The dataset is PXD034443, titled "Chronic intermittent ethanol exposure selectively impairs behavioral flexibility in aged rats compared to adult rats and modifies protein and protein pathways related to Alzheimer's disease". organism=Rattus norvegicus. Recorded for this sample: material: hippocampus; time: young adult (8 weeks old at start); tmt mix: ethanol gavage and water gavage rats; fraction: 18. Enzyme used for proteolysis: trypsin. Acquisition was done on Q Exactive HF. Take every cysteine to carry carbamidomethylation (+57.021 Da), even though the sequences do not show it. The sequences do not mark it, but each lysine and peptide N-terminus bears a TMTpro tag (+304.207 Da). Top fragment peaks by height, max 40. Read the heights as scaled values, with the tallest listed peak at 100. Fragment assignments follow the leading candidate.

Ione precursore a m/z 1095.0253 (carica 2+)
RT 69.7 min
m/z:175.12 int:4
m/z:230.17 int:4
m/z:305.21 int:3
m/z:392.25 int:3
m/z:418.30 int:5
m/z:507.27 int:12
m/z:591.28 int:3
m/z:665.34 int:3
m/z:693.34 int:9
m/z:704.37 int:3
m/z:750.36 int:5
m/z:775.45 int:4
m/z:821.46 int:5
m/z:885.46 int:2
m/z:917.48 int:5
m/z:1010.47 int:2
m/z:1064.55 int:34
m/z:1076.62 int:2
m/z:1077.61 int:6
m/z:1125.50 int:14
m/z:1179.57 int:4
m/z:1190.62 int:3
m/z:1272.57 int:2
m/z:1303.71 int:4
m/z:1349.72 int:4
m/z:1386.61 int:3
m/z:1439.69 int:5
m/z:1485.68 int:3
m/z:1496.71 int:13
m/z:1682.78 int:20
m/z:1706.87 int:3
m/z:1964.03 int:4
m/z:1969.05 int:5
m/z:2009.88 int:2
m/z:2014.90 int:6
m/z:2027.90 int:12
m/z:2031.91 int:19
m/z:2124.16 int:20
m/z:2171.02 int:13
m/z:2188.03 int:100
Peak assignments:
1064.55: y10
1682.78: y16
1125.50: b8
1496.71: y14
507.27: b2
693.34: b4
1439.69: y13
750.36: b5
917.48: y9
175.12: y1
1179.57: y11
704.37: y6
392.25: b1
1485.68: b12
305.21: tag ion
591.28: y5
1386.61: b11
665.34: a4
1010.47: b7
1272.57: b9
Top hit: SDGEGPYDFGGVLTNSNR - 99%
PTMs: only the fixed ones | Chemical formula: C87[13C]7H142N24[15N]2O34 | Theoretical neutral mass: 2188.0357 Da | Bonds covered: 11 of 17 | Organism: Rattus norvegicus | Measured neutral mass: 2188.036 Da | Order not shown by the fragments: G3-E4, P6-Y7, T14-N17